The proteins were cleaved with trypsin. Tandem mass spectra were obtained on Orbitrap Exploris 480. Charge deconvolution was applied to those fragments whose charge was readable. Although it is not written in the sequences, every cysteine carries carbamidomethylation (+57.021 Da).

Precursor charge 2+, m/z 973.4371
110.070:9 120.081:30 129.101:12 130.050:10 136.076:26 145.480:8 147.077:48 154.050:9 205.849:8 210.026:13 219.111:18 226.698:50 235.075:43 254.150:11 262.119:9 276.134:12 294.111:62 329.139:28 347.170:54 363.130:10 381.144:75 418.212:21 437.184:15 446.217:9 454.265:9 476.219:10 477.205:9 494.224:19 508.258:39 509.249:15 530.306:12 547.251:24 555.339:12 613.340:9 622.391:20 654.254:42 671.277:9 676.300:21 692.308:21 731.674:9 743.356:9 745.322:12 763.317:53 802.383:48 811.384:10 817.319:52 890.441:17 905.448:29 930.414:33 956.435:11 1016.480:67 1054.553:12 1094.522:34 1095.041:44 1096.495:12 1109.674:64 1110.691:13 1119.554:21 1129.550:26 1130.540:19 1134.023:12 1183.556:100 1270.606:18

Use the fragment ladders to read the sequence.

With a charge of 2+, the precursor at m/z 973.4371 amounts to 1944.860 Da as a neutral molecule.

y series from the C-terminal end, starting value H2O + H+ (19.018):
y1 147.077: +128.059 = Q
y2 294.111: +147.034 = M(+15.99)
y3 381.144: +87.033 = S
y4 494.224: +113.080 = L/I
y5 654.254: +160.030 = C(+57.02)
y6 817.319: +163.065 = Y
y7 930.414: +113.095 = L/I
y(n) 1183.556: +253.142 = a gap that may be P + R (this step gives no order)
y(n) 1270.606: +87.050 = S
Going from the last y ion to the whole peptide (MH+): 675.26 = an unread stretch

Reading the b ions from the N-terminus, with a proton (1.007) as the start:
b2 219.111: +218.104 = a gap that may be A + F (this step gives no order)
b3 347.170: +128.059 = Q
b4 418.212: +71.042 = A
b5 547.251: +129.039 = E
b6 676.300: +129.049 = E
b7 763.317: +87.017 = S
b(n) 1129.550: +366.233 = an unread stretch

Partial sequence: [218.104 Da]QAEES[253.142 Da]LYCLSM(ox)Q. Mass does not tell L from I, so L stands for either.

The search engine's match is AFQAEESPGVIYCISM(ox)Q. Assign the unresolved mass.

Gap 218.104 -> AF (218.106)
Gap 253.142 -> PGV (253.143)
Its calculated mass is 1944.860 Da, and the precursor gives 1944.860.

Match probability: 99%
Annotation:
  120.081 imm(F)
  130.050 y1-NH3
  136.076 imm(Y)
  147.077 y1
  219.111 b2
  235.075 int SM(ox)
  254.150 int PGV
  276.134 int FQ
  294.111 y2
  347.170 b3
  363.130 y3-H2O
  381.144 y3
  418.212 b4
  437.184 int IYC
  476.219 y4-H2O
  477.205 y4-NH3
  494.224 y4
  547.251 b5
  654.254 y5
  676.300 b6
  745.322 b7-H2O
  763.317 b7
  817.319 y6
  930.414 y7
  1016.480 b10
  1119.554 y10-CH4SO
  1129.550 b11
  1183.556 y10
  1270.606 y11